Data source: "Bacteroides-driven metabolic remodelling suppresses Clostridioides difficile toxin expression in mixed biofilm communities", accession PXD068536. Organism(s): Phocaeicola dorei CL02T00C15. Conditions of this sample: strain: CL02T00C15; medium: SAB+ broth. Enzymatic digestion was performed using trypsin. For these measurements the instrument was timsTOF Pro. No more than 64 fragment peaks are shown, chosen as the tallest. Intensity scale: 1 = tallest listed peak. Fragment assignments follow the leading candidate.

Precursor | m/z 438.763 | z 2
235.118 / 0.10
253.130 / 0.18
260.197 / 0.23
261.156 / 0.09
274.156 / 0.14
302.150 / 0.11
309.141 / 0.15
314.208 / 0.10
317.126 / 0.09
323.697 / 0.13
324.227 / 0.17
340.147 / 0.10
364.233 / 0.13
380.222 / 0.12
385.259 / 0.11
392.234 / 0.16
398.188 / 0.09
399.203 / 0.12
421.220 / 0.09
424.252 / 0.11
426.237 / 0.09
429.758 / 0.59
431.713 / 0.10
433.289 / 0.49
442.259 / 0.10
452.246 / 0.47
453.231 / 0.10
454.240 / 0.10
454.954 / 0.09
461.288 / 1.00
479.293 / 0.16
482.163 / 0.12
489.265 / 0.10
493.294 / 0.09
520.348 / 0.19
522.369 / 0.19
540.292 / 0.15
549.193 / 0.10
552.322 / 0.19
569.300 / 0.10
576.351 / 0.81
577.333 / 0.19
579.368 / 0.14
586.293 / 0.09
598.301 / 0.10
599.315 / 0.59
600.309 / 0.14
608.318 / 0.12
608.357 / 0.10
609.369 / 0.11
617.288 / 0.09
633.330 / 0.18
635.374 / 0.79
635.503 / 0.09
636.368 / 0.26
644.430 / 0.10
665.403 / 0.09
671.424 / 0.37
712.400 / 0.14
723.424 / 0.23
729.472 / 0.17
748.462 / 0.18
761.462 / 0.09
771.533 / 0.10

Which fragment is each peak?
- 260.20: y2
- 340.15: b3-17
- 429.76: precursor-18^2
- 452.25: b4-18
- 453.23: b4-17
- 520.35: y4
- 599.32: b5-18
- 600.31: b5-17
- 635.37: y5
- 712.40: b6-18
- 748.46: y6

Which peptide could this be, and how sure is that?
1) QLDLFLK (prob. 95%)